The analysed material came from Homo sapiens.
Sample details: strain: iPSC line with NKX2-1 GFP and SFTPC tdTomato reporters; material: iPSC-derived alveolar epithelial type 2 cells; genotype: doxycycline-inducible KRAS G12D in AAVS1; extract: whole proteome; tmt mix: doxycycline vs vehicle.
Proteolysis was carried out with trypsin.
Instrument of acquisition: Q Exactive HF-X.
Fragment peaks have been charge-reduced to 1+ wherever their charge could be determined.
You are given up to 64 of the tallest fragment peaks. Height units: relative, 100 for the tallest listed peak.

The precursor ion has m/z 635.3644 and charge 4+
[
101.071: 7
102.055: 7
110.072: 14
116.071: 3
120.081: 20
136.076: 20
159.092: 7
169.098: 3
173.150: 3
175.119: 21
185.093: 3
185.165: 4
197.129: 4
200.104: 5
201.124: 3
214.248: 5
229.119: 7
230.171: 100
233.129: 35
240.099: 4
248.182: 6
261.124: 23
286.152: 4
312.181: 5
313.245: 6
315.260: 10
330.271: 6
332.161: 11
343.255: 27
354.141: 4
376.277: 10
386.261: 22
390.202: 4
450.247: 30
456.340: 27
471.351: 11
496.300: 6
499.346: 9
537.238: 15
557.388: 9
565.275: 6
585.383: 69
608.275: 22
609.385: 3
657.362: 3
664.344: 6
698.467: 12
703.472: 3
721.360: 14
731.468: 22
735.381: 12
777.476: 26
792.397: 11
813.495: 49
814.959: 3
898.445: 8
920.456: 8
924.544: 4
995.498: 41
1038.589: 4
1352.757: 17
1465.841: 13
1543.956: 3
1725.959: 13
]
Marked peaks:
175.12  y1 +R
450.25  y3 +FQ
565.28  y4 +D
664.34  y5 +V
735.38  y6 +A
898.45  y7 +Y
995.50  y8 +P
1352.76  y9 +K[+229.1629]
1465.84  y10 +L
814.96  y11++ +Y
1725.96  y12 +P
343.26  b1 +[+229.1629]-L
456.34  b2 +L
585.38  b3 +E
698.47  b4 +I
813.50  b5 +D
1543.96  b9
286.15  y2-NH3
315.26  a1
557.39  a3
201.12  ID-CO internal
229.12  ID internal
233.13  PY-CO internal
261.12  PY internal
332.16  PYA internal
471.35  LK[+229.1629] internal
731.47  PYLK[+229.1629] internal
101.07  immonium Q
102.06  immonium E
120.08  immonium F
136.08  immonium Y
230.17  tag ion
Putative peptide: [+229.1629]-LLEIDPYLK[+229.1629]PYAVDFQR
Confidence: 99%
Mods: a TMT 6/10/11-plex tag on the N-terminus and a TMT 6/10/11-plex tag on K9
Elemental formula: C115[13C]8H190N24[15N]2O31
Calculated monoisotopic mass: 2537.4299 Da
Precursor error: -0.6 ppm
Intensity explained: 72%
Cleavages seen: 15 of 16
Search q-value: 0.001
Protein match: 1,4-alpha-glucan-branching enzyme (GBE1, Q04446)
Protein's organism: Homo sapiens
Neutral mass: 2537.428 Da
Order not fixed by the main ion series: F15-Q16